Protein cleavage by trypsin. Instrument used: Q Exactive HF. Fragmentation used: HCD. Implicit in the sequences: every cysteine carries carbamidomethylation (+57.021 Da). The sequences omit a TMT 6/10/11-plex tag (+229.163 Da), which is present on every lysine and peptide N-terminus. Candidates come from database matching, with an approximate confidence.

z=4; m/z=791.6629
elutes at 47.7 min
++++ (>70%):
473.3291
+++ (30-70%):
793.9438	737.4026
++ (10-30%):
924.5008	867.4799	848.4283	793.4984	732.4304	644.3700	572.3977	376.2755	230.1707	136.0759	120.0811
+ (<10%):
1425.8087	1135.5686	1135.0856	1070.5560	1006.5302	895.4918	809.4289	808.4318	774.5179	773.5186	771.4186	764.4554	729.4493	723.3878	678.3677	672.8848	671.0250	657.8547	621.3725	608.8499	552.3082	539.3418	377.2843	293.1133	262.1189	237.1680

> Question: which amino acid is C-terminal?
Residue: lysine (K).

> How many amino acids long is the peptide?
21 amino acid residues.

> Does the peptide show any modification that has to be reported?
The answer is no.

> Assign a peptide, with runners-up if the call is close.
KQDSADLAGEIFNYEEYCVPK
Estimated probability: 99%
Also possible: none

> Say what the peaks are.
120.0811 imm(F); 136.0759 imm(Y); 230.1707 cleaved tag; 237.1680 y2++; 262.1189 internal FN; 293.1133 internal YE; 376.2755 y1; 473.3291 y2; 552.3082 b6++; 572.3977 y3; 608.8499 b7++; 644.3700 b8++; 672.8848 b9++; 732.4304 y4; 737.4026 b10++; 793.9438 b11++; 867.4799 b12++; 895.4918 y5; 924.5008 b13++; 1006.5302 y6-H2O; 1070.5560 b15++; 1135.5686 y7-H2O